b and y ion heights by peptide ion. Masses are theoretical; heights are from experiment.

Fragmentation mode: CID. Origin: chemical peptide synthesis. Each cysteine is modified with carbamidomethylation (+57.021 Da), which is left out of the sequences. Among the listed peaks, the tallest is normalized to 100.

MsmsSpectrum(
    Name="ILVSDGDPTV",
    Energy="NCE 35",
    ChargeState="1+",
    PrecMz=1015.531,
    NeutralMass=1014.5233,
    mz=[316.187,326.244,413.276,431.214,488.235,528.303,585.324,603.262,690.294,700.351,789.362,797.404,898.452],
    intensity=[8,4,2,2,3,8,5,5,30,100,16,2,31],
    annotation=["y3","b3","b4","y4","y5","b5","b6","y6","y7","b7","y8","b8","b9"]
)

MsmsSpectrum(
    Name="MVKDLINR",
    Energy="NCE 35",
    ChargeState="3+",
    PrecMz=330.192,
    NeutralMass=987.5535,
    mz=[201.627,231.116,237.623,289.162,294.165,315.682,350.707,379.730,402.246,429.264,474.238,587.322,630.357],
    intensity=[3,6,1,33,4,3,7,44,7,100,1,7,2],
    annotation=["y3(2+)","b2","b4(2+)","y2","b5(2+)","y5(2+)","b6(2+)","y6(2+)","y3","y7(2+)","b4","b5","y5"]
)

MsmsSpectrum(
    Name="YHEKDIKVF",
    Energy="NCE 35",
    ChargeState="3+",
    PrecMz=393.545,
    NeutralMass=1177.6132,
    mz=[166.086,253.670,265.155,279.637,301.130,311.184,337.151,375.231,430.172,439.753,457.740,506.334,507.274,508.282,558.267,621.361,673.294,786.378],
    intensity=[46,2,8,7,48,10,33,25,10,25,23,26,100,71,9,12,4,4],
    annotation=["y1","y4(2+)","y2","b4(2+)","b2","y5(2+)","b5(2+)","y6(2+)","b3","y7(2+)","b7(2+)","y4","b8(2+)","y8(2+)","b4","y5","b5","b6"]
)

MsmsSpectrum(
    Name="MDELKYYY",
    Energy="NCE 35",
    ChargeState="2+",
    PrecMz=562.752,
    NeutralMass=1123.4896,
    mz=[182.081,247.075,318.655,345.145,376.117,390.683,439.718,472.215,489.201,497.232,508.208,617.296,636.303,749.387,780.360,878.429,943.423,993.456],
    intensity=[31,26,1,16,17,3,2,48,19,4,8,6,28,29,16,44,100,32],
    annotation=["y1","b2","y4(2+)","y2","b3","b6(2+)","y6(2+)","b7(2+)","b4","y7(2+)","y3","b5","y4","y5","b6","y6","b7","y7"]
)

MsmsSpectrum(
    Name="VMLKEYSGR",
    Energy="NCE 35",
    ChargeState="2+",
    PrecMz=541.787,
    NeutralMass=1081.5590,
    mz=[231.116,232.140,319.172,344.200,370.190,426.732,472.295,482.236,492.253,601.338,611.278,739.373,764.401,851.433,852.457,908.455,983.498],
    intensity=[25,3,7,7,19,72,4,42,48,13,100,59,4,2,56,1,2],
    annotation=["b2","y2","y3","b3","y6(2+)","y7(2+)","b4","y4","y8(2+)","b5","y5","y6","b6","b7","y7","b8","y8"]
)

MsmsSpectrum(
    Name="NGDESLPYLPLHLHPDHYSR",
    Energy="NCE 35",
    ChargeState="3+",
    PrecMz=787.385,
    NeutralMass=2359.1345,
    mz=[416.141,562.273,581.281,616.257,677.300,686.349,742.891,774.353,824.423,872.950,899.942,929.492,973.008,1037.529,1095.042],
    intensity=[1,5,5,4,1,9,2,3,2,100,3,10,15,6,3],
    annotation=["b4","y4","y9(2+)","b6","y5","y11(2+)","y12(2+)","y6","y13(2+)","y14(2+)","b16(2+)","y15(2+)","y16(2+)","y17(2+)","y18(2+)"]
)